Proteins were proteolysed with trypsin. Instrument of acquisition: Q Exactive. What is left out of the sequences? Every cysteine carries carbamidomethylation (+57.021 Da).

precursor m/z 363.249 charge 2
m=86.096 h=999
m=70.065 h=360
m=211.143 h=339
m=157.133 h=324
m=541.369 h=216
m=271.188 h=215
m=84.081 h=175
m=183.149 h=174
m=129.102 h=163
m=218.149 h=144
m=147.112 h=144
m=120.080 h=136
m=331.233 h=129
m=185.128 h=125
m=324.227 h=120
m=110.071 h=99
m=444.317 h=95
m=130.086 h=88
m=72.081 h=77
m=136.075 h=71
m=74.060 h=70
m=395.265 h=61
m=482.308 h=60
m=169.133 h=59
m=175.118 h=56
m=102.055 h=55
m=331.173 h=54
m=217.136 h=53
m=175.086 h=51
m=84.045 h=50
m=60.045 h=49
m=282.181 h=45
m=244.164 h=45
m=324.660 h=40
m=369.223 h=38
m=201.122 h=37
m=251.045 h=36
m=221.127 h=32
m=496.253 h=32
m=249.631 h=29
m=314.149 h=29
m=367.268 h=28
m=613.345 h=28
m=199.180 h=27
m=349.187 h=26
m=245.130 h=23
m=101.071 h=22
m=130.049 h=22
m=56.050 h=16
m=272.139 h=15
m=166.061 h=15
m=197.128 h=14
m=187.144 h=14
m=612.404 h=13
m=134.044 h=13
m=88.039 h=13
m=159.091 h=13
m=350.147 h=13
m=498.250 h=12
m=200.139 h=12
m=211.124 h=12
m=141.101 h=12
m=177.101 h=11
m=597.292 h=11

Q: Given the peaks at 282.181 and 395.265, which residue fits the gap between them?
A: Observed 113.084, residue mass 113.084, matched to leucine or isoleucine (L/I).

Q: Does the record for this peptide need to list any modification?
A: No, there is none to report.

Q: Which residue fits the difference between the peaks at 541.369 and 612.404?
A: Observed 71.035, residue mass 71.037, matched to alanine (A).

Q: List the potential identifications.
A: LAPLIAK
How sure: 0.95
Close rivals: IAPLLAK, 0.05
The sequence fits with Ile and with Leu.

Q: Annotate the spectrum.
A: P immonium = 70.07, K-NH3 immonium = 84.08, L/I immonium = 86.10, y1-H2O = 129.10, y1-NH3 = 130.09, y1 = 147.11, a2 = 157.13, int. PL-CO = 183.15, b2 = 185.13, y2-H2O = 200.14, y2-NH3 = 201.12, int. PL = 211.14, y2 = 218.15, y5++ = 271.19, b3 = 282.18, int. PLI = 324.23, y3 = 331.23, a4 = 367.27, b4 = 395.27, y4 = 444.32, y5 = 541.37, y6 = 612.40

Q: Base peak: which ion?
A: m/z 86.096 is identified as L/I immonium, representing the immonium ion of leucine or isoleucine.